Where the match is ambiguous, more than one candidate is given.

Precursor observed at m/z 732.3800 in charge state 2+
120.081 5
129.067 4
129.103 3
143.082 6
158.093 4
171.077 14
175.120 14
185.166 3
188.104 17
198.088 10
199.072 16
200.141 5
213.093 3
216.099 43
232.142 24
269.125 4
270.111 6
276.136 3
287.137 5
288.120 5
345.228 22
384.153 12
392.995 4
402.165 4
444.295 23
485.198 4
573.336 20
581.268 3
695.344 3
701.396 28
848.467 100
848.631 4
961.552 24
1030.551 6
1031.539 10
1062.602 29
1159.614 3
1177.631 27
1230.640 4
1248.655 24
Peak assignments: 175.120: y1; 232.142: y2; 345.228: y3; 444.295: y4; 573.336: y5; 701.396: y6; 848.467: y7; 961.552: y8; 1062.602: y9; 1177.631: y10; 1248.655: y11; 216.099: b2; 287.137: b3; 402.165: b4; 158.093: y1-NH3; 1159.614: y10-H2O; 198.088: b2-H2O; 199.072: b2-NH3; 269.125: b3-H2O; 270.111: b3-NH3; 384.153: b4-H2O; 485.198: b5-H2O; 188.104: a2; 276.136: int(FQ); 288.120: int(TAD); 120.081: imm(F)
Best hit: NTADTLFQEVLGR
Reliability: 99%
Calculated monoisotopic mass: 1462.7416 Da
Precursor error: +2.6 ppm
Protein: Exocyst complex component 2 (EXOC2, Q96KP1)
Organism: Homo sapiens
Precursor neutral mass: 1462.745 Da
Order taken from the database: N1-T2

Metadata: The sample was prepared from Homo sapiens. Fragmentation mode: HCD.